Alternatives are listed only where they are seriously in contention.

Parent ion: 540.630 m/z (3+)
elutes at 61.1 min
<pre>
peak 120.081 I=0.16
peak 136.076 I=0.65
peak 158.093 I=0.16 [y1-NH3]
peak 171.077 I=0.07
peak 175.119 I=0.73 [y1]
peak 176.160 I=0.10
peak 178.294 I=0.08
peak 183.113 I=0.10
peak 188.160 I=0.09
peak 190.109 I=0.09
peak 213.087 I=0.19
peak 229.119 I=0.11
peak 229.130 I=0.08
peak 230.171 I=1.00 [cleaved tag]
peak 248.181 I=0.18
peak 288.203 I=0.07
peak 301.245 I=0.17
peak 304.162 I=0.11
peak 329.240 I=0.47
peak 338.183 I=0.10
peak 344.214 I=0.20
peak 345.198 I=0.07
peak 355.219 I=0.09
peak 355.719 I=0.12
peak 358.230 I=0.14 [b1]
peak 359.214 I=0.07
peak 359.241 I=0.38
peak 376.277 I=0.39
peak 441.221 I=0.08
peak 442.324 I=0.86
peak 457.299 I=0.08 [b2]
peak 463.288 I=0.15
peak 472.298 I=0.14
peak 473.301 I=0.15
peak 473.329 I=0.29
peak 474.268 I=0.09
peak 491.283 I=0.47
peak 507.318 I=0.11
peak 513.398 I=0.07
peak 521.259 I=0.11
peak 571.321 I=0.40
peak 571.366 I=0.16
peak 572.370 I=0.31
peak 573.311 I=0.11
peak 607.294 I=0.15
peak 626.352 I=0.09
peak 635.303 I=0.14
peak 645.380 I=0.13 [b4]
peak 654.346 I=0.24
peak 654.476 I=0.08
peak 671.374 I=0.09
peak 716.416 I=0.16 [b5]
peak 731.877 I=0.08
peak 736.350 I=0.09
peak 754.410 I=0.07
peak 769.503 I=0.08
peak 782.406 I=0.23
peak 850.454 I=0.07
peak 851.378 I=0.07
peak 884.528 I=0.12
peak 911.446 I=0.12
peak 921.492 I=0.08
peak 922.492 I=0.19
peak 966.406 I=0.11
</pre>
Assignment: (tmt)-QVSTAMAEEIRR
Est. probability: 90%
Modified residues: a TMT 6/10/11-plex tag on the N-terminus; Monoisotopic mass: 1618.8664 Da; Cleavages seen: 5 of 11; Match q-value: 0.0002; Protein's organism: Mus musculus; Measured neutral mass: 1618.868 Da; Stretches of unproven order: S3-T4, M6-R11
Probable co-eluting peptide: (tmt)-NFYQEHPDLAR, 3+, precursor 540.28. Ions: y3 (359.241), y4 (474.268), b2 (491.283), y5 (571.321), b3 (654.346), b4 (782.406), b5 (911.446)

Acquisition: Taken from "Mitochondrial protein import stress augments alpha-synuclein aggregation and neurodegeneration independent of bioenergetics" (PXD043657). The biological source of the sample is Mus musculus. Experimental condition: material: spinal cord, Triton X-100 insoluble fraction; extract: 0.5% Triton X-100 insoluble fraction. Digestion: trypsin. Data were collected on Orbitrap Fusion Lumos.